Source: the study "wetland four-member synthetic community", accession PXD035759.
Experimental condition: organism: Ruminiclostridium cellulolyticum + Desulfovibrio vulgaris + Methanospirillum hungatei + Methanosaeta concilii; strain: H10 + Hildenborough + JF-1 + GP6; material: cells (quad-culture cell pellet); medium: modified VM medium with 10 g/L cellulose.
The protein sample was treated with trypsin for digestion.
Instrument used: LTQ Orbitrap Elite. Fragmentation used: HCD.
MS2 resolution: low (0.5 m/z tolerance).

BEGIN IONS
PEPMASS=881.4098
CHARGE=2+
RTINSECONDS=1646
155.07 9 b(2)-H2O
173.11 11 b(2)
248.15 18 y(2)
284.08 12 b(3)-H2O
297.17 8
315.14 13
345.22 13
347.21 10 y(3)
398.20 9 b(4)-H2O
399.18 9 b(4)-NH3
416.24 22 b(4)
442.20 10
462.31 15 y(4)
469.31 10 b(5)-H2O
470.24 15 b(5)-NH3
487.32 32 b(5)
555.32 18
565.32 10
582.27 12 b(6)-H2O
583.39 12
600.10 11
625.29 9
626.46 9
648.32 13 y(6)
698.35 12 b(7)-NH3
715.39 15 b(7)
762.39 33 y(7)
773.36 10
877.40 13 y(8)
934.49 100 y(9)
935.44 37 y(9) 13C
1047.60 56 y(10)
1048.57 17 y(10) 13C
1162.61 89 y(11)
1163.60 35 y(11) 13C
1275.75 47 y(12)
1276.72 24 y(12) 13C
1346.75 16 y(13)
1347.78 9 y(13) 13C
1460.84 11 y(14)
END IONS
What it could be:
#1 ATENALDIGDNGEDVTK: 0.99
Modifications: none
Formula: C71H116N20O32
Precursor mass error: -0.8 ppm
Intensity explained: 85%
Protein match: Peptidoglycan-binding domain 1 protein (Ccel_2188, B8I4M6)
Residues: 315-331
Cleavage: one end was not made by the enzyme
Order not shown by the fragments: A1-T2, G12-E13, T16-K17